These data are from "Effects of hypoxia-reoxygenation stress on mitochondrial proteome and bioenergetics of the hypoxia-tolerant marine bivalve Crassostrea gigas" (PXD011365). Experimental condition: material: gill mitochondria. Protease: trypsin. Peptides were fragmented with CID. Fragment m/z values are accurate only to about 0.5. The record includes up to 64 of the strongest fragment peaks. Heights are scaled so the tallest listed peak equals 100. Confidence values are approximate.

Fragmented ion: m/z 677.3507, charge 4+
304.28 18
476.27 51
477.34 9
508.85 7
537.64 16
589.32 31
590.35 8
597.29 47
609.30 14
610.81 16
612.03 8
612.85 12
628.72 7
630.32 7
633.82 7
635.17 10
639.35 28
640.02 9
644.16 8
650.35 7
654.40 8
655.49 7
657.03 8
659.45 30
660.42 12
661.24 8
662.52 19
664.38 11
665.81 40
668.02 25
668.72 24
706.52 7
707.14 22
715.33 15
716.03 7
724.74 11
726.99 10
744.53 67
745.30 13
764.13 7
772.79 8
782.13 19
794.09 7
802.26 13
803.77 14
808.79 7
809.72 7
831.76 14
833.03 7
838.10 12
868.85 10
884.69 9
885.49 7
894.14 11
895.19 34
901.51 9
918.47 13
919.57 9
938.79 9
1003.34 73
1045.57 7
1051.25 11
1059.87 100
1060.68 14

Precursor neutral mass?
Take the m/z, subtract 1.00728, multiply what remains by 4, and you get 2705.374 Da.

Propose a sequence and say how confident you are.
LTNKIFSNPEDVAGFGGKEIIGDER 0.99

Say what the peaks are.
304.28 = y2 | 476.27 = y4 | 477.34 = y4 isotope | 589.32 = y5 | 590.35 = y5 isotope | 597.29 = y17+++ | 635.17 = y18+++ | 639.35 = y12++ | 664.38 = y19+++ | 706.52 = b13-H2O++ | 724.74 = y14++ | 782.13 = y15++ | 831.76 = y23+++ or y7 | 895.19 = y17++ | 901.51 = b8-NH3 | 918.47 = b8 | 919.57 = b8 isotope | 938.79 = b18++ | 1003.34 = b19++ | 1059.87 = b20++